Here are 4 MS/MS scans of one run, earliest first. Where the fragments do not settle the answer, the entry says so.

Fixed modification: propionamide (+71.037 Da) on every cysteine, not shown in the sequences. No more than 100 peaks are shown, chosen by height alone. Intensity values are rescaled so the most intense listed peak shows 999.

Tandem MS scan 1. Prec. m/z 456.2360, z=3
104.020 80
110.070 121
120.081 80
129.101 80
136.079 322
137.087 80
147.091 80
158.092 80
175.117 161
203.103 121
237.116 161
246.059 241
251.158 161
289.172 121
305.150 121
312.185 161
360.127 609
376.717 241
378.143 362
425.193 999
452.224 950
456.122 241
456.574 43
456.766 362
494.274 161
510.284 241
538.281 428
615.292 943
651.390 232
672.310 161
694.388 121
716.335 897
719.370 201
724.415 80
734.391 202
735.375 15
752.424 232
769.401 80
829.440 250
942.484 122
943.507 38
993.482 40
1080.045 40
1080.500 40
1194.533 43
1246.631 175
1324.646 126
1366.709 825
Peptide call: none found

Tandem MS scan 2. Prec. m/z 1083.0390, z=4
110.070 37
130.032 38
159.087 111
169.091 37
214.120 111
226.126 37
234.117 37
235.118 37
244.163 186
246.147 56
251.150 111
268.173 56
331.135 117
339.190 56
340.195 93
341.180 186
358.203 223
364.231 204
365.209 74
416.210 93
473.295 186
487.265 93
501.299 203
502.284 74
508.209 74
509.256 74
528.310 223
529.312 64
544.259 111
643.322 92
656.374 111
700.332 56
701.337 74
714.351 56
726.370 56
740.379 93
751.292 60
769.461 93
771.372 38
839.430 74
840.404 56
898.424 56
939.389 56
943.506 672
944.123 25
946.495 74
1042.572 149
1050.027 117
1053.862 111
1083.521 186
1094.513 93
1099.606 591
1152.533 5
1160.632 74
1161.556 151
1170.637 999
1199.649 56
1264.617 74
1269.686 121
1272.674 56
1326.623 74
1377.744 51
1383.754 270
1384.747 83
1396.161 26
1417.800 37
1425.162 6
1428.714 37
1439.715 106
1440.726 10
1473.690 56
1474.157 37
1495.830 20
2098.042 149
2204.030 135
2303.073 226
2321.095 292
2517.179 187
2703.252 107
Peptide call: LHLHPSSCHGWIIGEHGDSSVPVWSGVNVAGVCLQGLNPK
ID confidence: high, 90%
Next best: none in contention
Chemical formula: C192H294N56O55S2
Bond coverage: 19 of 39
Assigned peaks: 244.16 is y2, 358.20 is y3, 528.31 is y5, 656.37 is y6, 769.46 is y7, 943.51 is y8, 1042.57 is y9, 1099.61 is y10, 1170.64 is y11, 1269.69 is y12, 1383.75 is y13, 251.15 is b2, 364.23 is b3, 501.30 is b4, 1326.62 is b11, 1439.72 is b12, 2321.10 is b21, 2517.18 is b23, 2703.25 is b24, 1473.69 is b27++, 1053.86 is b29+++, 341.18 is y3-NH3, 2204.03 is b20-H2O, 2303.07 is b21-H2O, 214.12 is internal-VN, 235.12 is internal-HP, 110.07 is imm. H, 529.31 is y5 isotope, 1384.75 is y13 isotope, 1440.73 is b12 isotope

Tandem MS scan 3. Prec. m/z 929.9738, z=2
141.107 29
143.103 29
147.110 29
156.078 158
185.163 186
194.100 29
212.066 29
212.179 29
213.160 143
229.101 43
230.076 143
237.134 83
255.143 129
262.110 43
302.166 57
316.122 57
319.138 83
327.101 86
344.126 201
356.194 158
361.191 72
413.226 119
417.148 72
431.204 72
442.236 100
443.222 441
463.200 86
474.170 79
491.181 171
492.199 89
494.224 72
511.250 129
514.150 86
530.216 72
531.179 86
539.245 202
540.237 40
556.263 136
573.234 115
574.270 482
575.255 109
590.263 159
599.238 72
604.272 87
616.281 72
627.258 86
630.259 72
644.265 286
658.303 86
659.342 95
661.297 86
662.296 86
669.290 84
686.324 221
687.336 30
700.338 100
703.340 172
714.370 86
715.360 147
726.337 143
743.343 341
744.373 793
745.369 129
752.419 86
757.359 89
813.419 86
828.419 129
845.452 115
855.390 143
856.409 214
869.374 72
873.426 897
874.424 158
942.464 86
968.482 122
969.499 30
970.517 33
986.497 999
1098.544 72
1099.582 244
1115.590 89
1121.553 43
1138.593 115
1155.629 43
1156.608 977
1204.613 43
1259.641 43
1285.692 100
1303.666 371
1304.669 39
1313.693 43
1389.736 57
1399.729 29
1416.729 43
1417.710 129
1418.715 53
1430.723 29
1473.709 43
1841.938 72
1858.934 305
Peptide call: unassigned

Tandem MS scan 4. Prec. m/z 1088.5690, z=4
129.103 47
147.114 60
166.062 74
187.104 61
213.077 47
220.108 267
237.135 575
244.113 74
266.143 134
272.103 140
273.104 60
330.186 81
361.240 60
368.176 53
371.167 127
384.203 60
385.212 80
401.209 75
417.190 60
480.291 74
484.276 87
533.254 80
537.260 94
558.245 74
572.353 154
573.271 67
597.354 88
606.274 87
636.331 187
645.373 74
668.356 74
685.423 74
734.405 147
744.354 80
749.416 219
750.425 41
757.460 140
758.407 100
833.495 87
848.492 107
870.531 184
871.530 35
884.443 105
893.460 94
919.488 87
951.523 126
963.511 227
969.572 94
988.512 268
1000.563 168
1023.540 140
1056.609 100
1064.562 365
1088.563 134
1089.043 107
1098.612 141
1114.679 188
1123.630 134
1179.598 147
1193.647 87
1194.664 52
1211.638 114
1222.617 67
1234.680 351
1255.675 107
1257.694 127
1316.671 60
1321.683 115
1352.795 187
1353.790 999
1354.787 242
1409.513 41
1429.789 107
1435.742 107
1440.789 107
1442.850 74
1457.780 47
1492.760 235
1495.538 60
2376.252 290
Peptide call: VHPVSTLVQGM(+15.99)HGVKDEVFLSVPCVLGNSGLTDVIQM(+15.99)TLK
ID confidence: high, 90%
Next best: none in contention
Chemical formula: C191H316N50O59S3
Bond coverage: 16 of 39
Assigned peaks: 147.11 is y1, 361.24 is y3, 636.33 is y5, 749.42 is y6, 848.49 is y7, 963.51 is y8, 1064.56 is y9, 1234.68 is y11, 1321.68 is y12, 1435.74 is y13, 1492.76 is y14, 988.51 is y18++, 1211.64 is y22++, 237.14 is b2, 734.41 is b7, 833.50 is b8, 2376.25 is b22, 129.10 is y1-H2O, 685.42 is y6-CH4SO, 1257.69 is y12-CH4SO, 1316.67 is y24-H2O++, 1000.56 is b10-H2O, 1179.60 is b22-H2O++, 1088.56 is precursor++++, 750.43 is y6 isotope

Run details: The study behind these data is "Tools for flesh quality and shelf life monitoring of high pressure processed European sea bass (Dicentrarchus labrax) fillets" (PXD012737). The sample is from Dicentrarchus labrax. The study tests how high pressure processing (600 MPa, 25 °C, 5 min) affects the quality and shelf life of European sea bass fillets stored at 2 °C, compared with unprocessed control fillets. Label-free SWATH-MS proteomics was run on pooled myofibrillar and sarcoplasmic protein extracts from control and processed fillets after short-term and long-term storage. Sample details: run type: pooled QC. Protein cleavage by trypsin. Run on TripleTOF 5600.